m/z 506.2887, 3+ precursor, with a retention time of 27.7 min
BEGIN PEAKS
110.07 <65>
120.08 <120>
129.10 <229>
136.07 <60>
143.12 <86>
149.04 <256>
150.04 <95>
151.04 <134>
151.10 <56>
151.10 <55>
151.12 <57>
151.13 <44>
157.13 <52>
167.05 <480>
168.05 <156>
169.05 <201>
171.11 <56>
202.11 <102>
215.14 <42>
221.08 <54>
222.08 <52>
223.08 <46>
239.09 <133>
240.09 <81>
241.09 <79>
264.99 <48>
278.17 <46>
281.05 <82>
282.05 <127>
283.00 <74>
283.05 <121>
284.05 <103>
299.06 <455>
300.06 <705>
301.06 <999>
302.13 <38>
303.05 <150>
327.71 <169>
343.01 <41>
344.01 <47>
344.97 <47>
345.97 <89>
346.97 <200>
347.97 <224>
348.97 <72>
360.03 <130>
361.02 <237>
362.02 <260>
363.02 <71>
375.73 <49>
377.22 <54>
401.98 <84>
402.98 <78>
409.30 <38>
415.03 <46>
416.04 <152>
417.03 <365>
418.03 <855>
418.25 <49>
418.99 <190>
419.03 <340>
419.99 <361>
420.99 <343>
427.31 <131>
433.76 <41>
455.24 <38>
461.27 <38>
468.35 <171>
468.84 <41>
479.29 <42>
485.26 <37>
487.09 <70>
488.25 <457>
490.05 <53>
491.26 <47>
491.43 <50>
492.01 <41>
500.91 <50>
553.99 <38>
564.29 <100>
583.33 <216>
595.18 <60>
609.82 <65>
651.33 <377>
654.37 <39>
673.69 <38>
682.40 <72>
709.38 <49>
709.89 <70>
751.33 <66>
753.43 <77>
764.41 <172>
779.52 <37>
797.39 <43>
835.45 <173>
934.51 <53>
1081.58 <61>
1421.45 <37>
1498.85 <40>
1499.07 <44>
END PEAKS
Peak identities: 564.29 y5, 651.33 y6 +S, 764.41 y7 +L, 835.45 y8 +A, 934.51 y9 +V, 1081.58 y10 +F, 609.82 y11^2 +H, 709.38 y13^2 +AK, 171.11 b2 +VA, 583.33 b5 +KHF, 682.40 b6 +V, 753.43 b7 +A, 377.22 b7^2, 433.76 b8^2 +L, 129.10 y1-H2O, 418.25 b4-H2O, 143.12 a2, 110.07 H immonium, 120.08 F immonium, 709.89 y13^2 M+1
Suggested sequence: VAKHFVALSTNTTK
ID confidence: good, 90%
Modifications: none
Precursor mass error: +2.2 ppm
Observed mass: 1515.844 Da
Order taken from the database: T10-K14

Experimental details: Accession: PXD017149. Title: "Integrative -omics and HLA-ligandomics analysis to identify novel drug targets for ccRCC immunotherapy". Species: Homo sapiens. Experimental condition: material: tumor tissue; clinical group: clear cell renal cell carcinoma; extract: HLA class II peptides (Tü39 and L243 immunoprecipitation). The peptides were measured without protease digestion. These are HCD spectra acquired on LTQ Orbitrap.